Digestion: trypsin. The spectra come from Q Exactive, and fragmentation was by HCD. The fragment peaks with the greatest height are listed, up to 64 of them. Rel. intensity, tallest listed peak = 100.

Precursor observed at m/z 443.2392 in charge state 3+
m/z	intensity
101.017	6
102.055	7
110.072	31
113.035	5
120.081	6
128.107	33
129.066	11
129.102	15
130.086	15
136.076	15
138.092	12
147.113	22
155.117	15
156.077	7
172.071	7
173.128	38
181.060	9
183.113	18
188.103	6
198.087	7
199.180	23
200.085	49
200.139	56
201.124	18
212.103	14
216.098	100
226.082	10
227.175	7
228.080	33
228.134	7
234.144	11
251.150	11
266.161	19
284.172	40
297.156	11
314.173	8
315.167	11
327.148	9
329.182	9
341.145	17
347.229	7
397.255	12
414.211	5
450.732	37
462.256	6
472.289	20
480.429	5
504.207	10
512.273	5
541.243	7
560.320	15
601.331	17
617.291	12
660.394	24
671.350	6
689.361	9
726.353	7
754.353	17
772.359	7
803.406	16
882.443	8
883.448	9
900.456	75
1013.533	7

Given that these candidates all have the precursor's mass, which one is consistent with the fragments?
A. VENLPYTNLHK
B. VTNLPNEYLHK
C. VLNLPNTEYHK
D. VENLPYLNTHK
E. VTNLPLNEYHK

Answer: B, VTNLPNEYLHK.

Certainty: 0.99
Peak annotations: 147.113 (y1), 284.172 (y2), 397.255 (y3), 560.320 (y4), 689.361 (y5), 803.406 (y6), 900.456 (y7), 450.732 (y7++), 1013.533 (y8), 201.124 (b2), 315.167 (b3), 129.102 (y1-H2O), 130.086 (y1-NH3), 266.161 (y2-H2O), 671.350 (y5-H2O), 882.443 (y7-H2O), 183.113 (b2-H2O), 297.156 (b3-H2O), 173.128 (a2), 329.182 (int. TNL), 341.145 (int. PNE), 414.211 (int. YLH), 504.207 (int. PNEY), 617.291 (int. PNEYL), 754.353 (int. PNEYLH), 102.055 (immonium E), 110.072 (immonium H), 136.076 (immonium Y), 883.448 (y7-H2O isotope)